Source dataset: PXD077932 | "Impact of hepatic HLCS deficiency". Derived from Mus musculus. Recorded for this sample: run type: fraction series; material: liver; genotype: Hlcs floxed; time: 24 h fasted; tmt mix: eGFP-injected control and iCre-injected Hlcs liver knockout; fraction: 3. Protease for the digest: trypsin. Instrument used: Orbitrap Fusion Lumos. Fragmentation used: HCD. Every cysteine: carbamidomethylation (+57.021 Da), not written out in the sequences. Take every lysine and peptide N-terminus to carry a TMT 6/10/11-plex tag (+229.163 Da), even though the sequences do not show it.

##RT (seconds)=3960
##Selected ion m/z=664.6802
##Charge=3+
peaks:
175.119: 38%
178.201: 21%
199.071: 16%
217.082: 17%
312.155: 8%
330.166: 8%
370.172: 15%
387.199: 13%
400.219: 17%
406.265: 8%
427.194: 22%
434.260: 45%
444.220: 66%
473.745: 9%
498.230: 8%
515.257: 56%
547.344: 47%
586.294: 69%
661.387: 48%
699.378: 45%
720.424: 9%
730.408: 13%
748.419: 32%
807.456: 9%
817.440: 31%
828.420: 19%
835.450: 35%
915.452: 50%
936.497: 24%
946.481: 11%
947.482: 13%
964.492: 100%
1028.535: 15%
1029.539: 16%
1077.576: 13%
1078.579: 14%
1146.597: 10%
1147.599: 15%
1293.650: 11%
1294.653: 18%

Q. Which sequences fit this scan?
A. GFLNSSELSELAAGPDR
How sure: near certain, 99%

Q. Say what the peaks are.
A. 175.119 y1+, 387.199 y3+, 444.220 y4+, 515.257 y5+, 586.294 y6+, 699.378 y7+, 828.420 y8+, 915.452 y9+, 1028.535 y10+, 434.260 b2+, 547.344 b3+, 661.387 b4+, 748.419 b5+, 835.450 b6+, 964.492 b7+, 1077.576 b8+, 1293.650 b10+, 370.172 y3-NH3+, 427.194 y4-NH3+, 498.230 y5-NH3+, 730.408 b5-H2O+, 817.440 b6-H2O+, 946.481 b7-H2O+, 1146.597 b9-H2O+, 406.265 a2+, 720.424 a5+, 807.456 a6+, 936.497 a7+, 199.071 internal SE-H2O, 217.082 internal SE, 312.155 internal SEL-H2O, 330.166 internal SEL, 947.482 b7-H2O+ iso1, 1029.539 y10+ iso1, 1078.579 b8+ iso1

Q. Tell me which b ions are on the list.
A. b2, b3, b4, b5, b6, b7, b8 and b10.

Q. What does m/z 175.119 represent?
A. The peak at m/z 175.119 is the ion y1+, which here means the last residue (R), charge 1+.